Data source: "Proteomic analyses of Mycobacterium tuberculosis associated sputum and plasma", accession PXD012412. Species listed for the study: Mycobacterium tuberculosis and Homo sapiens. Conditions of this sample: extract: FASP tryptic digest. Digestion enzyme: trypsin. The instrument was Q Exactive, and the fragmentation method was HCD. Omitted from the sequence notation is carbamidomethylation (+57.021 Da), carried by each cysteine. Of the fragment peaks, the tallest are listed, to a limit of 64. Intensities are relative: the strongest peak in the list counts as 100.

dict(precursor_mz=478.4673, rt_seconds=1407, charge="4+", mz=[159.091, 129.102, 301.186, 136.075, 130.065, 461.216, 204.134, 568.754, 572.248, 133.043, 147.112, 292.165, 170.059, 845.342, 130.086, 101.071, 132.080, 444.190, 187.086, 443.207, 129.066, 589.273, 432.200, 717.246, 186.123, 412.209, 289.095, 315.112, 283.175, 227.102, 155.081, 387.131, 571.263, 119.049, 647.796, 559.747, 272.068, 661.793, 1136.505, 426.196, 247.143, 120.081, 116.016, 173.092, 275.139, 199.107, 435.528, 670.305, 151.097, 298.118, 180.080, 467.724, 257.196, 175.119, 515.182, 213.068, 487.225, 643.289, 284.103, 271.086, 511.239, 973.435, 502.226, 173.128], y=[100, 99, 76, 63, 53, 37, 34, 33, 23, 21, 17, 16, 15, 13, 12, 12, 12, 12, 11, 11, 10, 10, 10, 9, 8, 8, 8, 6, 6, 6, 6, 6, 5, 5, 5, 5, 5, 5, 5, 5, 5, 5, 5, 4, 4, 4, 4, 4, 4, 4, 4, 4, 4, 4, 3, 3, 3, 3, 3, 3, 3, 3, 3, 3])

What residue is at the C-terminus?
K (lysine).

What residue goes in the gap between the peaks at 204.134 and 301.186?
The residue mass of proline (P) is 97.053, which matches the gap of 97.052.

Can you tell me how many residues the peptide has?
The peptide has 15 residues.

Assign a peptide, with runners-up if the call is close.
{"YKKPECQSDWQCPGK": "99%"}

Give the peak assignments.
147.112 → y_1
204.134 → y_2
301.186 → y_3
151.097 → y_3 2+
461.216 → y_4
589.273 → y_5
292.165 → b_2
467.724 → b_7 2+
511.239 → b_8 2+
1136.505 → b_9
568.754 → b_9 2+
661.793 → b_10 2+
129.102 → y_1-H2O
130.086 → y_1-NH3
186.123 → y_2-H2O
283.175 → y_3-H2O
443.207 → y_4-H2O
444.190 → y_4-NH3
572.248 → y_5-NH3
275.139 → b_2-NH3
559.747 → b_9-H2O 2+
155.081 → PG internal
199.107 → PE-CO internal
227.102 → PE internal
257.196 → KK internal
289.095 → CQ internal
315.112 → CPG internal
387.131 → PEC internal
717.246 → PECQSD internal
101.071 → imm(Q)
133.043 → imm(C(cam))
136.075 → imm(Y)
159.091 → imm(W)

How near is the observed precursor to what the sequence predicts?
The error is -2.6 ppm relative to the theoretical m/z of 478.4686.

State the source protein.
Antileukoproteinase (SLPI, P03973, Homo sapiens), residues 46 to 60.